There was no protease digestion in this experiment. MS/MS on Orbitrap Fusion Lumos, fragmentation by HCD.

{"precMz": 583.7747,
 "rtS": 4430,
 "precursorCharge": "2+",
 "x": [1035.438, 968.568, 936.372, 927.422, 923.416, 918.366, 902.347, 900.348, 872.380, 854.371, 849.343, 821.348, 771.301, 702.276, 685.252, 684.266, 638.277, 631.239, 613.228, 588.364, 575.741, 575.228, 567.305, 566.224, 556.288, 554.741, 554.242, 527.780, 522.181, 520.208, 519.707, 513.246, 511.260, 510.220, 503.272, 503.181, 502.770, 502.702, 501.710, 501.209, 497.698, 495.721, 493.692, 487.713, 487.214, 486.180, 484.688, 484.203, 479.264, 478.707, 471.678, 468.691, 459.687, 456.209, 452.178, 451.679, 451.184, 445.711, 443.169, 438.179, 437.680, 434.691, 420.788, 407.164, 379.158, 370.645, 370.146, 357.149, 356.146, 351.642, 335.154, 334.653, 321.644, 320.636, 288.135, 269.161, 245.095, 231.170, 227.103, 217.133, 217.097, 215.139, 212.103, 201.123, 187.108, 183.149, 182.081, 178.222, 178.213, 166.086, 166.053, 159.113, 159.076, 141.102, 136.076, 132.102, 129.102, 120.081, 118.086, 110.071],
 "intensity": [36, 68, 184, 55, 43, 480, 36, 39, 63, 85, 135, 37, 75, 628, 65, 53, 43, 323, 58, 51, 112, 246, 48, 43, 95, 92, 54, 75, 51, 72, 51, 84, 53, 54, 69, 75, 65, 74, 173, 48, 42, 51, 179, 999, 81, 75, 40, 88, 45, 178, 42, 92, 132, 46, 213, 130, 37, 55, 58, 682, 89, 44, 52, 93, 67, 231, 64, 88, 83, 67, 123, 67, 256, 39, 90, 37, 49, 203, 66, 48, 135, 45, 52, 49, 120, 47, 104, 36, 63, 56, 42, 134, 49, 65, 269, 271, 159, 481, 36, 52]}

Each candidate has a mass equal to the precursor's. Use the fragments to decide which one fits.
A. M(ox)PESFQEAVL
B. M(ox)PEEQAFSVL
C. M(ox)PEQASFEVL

B (M(ox)PEEQAFSVL). Count of matched b and y ions: 5 for A, 9 for B and 5 for C.

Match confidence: high, 99%
Annotated peaks:
120.081  immonium F
132.102  y1
217.097  a2
231.170  y2
245.095  b2
356.146  PEE internal
484.203  PEEQ internal
503.181  b4
613.228  b5-H2O
631.239  b5
638.277  b6-CH4SO
684.266  b6-H2O
685.252  b6-NH3
702.276  b6
821.348  a7
849.343  b7
872.380  b8-CH4SO
918.366  b8-H2O
936.372  b8
1035.438  b9